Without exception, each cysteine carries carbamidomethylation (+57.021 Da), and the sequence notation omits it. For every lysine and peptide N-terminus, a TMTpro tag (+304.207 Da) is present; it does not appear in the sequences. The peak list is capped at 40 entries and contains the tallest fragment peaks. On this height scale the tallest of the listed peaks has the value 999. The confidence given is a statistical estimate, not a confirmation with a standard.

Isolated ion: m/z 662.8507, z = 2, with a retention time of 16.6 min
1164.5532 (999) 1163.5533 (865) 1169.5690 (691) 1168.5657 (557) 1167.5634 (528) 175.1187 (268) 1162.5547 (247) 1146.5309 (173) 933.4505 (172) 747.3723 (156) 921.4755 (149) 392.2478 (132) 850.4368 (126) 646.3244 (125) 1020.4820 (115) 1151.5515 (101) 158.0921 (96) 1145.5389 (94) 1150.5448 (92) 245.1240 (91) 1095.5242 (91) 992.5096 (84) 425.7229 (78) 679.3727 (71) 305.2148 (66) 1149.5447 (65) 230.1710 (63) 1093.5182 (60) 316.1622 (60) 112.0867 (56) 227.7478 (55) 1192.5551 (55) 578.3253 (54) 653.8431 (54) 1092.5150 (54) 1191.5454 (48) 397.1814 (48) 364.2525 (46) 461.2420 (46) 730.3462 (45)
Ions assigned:
175.1187	y1+
646.3244	y8+
747.3723	y9+
933.4505	y10+
392.2478	b1+
578.3253	b2+
679.3727	b3+
850.4368	b6+
921.4755	b7+
992.5096	b8+
158.0921	y1-NH3+
245.1240	y2-NH3+
316.1622	y3-NH3+
730.3462	y9-NH3+
364.2525	a1+
653.8431	p-H2O++
112.0867	imm R-NH3
305.2148	whole tag
Peptide: SWTGGGAAASR [0.99]
Chemical formula: C50[13C]7H90N16[15N]2O18; Calculated mass: 1323.6856 Da; Explained intensity: 27%; Bonds covered: 7 of 10; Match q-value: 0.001; Protein match: Protease 1 (P15636); Organism: Achromobacter lyticus; Precursor neutral mass: 1323.687 Da; Termini: one end was not made by the enzyme; Order not fixed by the main ion series: A9-S10

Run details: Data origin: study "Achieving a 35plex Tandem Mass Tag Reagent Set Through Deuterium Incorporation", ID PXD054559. The sample comes from Homo sapiens. Conditions of this sample: material: cells. Enzymatic digestion was performed using trypsin. Frag. method: HCD.